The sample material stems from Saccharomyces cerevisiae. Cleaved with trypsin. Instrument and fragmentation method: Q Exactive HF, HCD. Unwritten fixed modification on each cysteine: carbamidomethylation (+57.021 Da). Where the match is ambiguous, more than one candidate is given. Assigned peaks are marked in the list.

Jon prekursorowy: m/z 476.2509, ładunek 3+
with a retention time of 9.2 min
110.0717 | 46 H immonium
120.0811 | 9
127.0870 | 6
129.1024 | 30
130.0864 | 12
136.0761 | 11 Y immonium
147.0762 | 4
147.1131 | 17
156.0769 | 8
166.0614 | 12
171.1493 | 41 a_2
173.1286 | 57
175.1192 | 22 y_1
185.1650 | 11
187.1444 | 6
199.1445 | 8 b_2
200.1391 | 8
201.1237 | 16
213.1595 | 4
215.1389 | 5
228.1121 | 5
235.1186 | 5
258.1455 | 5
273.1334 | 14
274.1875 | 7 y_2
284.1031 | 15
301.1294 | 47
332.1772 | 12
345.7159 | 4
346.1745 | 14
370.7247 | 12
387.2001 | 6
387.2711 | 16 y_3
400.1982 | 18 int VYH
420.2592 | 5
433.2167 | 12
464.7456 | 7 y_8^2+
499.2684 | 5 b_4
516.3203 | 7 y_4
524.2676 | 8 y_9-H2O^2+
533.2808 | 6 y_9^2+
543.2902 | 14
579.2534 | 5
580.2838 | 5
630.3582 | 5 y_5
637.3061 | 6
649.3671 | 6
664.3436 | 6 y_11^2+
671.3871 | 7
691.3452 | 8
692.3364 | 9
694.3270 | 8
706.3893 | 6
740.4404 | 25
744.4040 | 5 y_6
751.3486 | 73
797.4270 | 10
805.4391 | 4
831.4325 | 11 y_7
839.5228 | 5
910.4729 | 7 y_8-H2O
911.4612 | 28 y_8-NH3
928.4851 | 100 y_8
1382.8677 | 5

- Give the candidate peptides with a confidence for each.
  VVYHPSNNELVR, high, 99%